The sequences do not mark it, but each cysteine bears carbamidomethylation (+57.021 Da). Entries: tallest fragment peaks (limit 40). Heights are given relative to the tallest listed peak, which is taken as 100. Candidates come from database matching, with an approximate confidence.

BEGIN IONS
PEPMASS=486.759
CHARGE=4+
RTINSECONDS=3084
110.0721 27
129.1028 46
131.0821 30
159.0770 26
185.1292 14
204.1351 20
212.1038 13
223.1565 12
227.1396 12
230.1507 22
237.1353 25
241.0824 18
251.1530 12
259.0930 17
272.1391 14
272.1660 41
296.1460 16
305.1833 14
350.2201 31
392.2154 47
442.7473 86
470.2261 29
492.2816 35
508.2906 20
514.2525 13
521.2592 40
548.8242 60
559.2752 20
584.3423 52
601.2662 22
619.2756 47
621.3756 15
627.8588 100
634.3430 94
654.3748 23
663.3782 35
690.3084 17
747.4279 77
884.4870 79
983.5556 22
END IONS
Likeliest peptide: TKEEMASALVHILQ[Deamidated]STGK
Confidence in the match: 0.99
PTMs: deamidation on Q14
Calculated mass: 1943.0034 Da
Bonds covered: 13 of 17
Protein's organism: Homo sapiens
Observed mass: 1943.007 Da
Residues whose order the peaks leave open: T1-K2, E3-M5, G17-K18
Identified fragments:
| m/z | ion |
|---|---|
| 110.07 | imm(H) |
| 129.10 | y1-18 |
| 131.08 | int(AS-28) |
| 159.08 | int(AS) |
| 185.13 | int(AL) |
| 204.14 | y2 |
| 223.16 | int(HI-28) |
| 230.15 | b2 |
| 237.14 | int(VH) |
| 241.08 | int(EE-18) |
| 251.15 | int(HI) |
| 259.09 | int(EE) |
| 305.18 | y3 |
| 350.22 | int(LVH) |
| 392.22 | y4 |
| 442.75 | y8^2 |
| 470.23 | b4-18 |
| 492.28 | y9^2 |
| 521.26 | y5 |
| 548.82 | y10^2 |
| 584.34 | y11^2 |
| 601.27 | b5-18 |
| 619.28 | b5 |
| 627.86 | y12^2 |
| 634.34 | y6 |
| 654.37 | y13-18^2 |
| 663.38 | y13^2 |
| 690.31 | b6 |
| 747.43 | y7 |
| 884.49 | y8 |
| 983.56 | y9 |

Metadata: The origin of the sample is Homo sapiens. The sample was digested using trypsin. Tandem mass spectra were obtained by HCD.